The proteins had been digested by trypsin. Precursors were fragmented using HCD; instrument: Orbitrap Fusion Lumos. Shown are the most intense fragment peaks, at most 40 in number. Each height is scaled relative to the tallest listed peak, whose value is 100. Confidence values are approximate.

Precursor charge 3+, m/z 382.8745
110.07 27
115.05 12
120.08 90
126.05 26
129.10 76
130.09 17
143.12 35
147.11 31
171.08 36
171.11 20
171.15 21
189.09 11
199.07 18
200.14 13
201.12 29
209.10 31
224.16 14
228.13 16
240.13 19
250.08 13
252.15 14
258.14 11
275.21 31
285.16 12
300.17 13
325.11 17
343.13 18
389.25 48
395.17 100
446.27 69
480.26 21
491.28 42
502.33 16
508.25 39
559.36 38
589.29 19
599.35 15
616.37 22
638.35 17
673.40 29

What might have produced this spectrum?
ESSGLNLGK(gg)K (confidence 99%)

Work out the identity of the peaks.
y1-H2O (129.10); y1-NH3 (130.09); y1 (147.11); a2 (189.09); b2-H2O (199.07); int(SGL-H2O) (240.13); int(SGL) (258.14); int(GLN) (285.16); b4-H2O (343.13); y2 (389.25); y3 (446.27); y4 (559.36); y5 (673.40)

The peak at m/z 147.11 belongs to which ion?
The m/z 147.11 peak is y1, meaning the last residue (K), charge 1+.

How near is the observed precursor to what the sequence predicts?
Since the calculated m/z is 382.8753, the error works out to -2.1 ppm.

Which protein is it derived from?
Myozenin-1 (Myoz1, Q9JK37), residues 28 to 37.

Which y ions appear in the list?
y1, y2, y3, y4 and y5.